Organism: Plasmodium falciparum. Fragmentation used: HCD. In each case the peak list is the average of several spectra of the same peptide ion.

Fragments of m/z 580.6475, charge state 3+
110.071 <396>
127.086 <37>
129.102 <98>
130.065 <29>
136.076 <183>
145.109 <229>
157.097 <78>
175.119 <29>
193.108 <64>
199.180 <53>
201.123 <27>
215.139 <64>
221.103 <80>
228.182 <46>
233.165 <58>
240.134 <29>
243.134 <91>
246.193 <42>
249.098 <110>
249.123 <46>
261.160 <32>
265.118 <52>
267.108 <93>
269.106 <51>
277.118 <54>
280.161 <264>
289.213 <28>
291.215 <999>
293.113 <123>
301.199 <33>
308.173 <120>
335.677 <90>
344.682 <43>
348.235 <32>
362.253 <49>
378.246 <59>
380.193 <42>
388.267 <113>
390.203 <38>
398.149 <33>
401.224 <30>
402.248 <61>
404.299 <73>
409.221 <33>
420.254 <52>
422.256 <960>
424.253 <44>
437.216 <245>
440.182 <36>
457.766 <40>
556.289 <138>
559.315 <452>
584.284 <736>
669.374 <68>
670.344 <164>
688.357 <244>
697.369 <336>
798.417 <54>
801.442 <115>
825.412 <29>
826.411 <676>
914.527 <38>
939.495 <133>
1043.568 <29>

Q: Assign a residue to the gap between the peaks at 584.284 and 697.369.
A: Gap 113.085: leucine or isoleucine (L/I), residue mass 113.084.

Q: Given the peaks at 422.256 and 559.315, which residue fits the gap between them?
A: The spacing comes out at 137.059. That corresponds to histidine (H), residue mass 137.059.

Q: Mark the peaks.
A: 110.071 -> immonium H; 136.076 -> immonium Y; 145.109 -> tag ion; 215.139 -> internal-IE-CO; 233.165 -> internal-FI-CO; 243.134 -> internal-IE; 249.098 -> internal-EH-H2O; 249.123 -> internal-EF-CO; 261.160 -> internal-FI; 267.108 -> internal-EH; 269.106 -> internal-HM; 277.118 -> internal-EF; 280.161 -> y3^2; 291.215 -> y1; 308.173 -> b1; 335.677 -> y4-H2O^2; 344.682 -> y4^2; 380.193 -> internal-IEH; 390.203 -> internal-EFI; 398.149 -> internal-EHM; 401.224 -> y5^2; 409.221 -> a2; 422.256 -> y2; 437.216 -> b2; 457.766 -> y6^2; 556.289 -> a3; 559.315 -> y3; 584.284 -> b3; 669.374 -> a4; 670.344 -> y4-H2O; 688.357 -> y4; 697.369 -> b4; 798.417 -> a5; 801.442 -> y5; 826.411 -> b5; 914.527 -> y6; 939.495 -> b6; 1043.568 -> y7

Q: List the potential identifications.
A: [+144.1021]-YEFIELIEHMK[+144.1021]
Reliability: 99%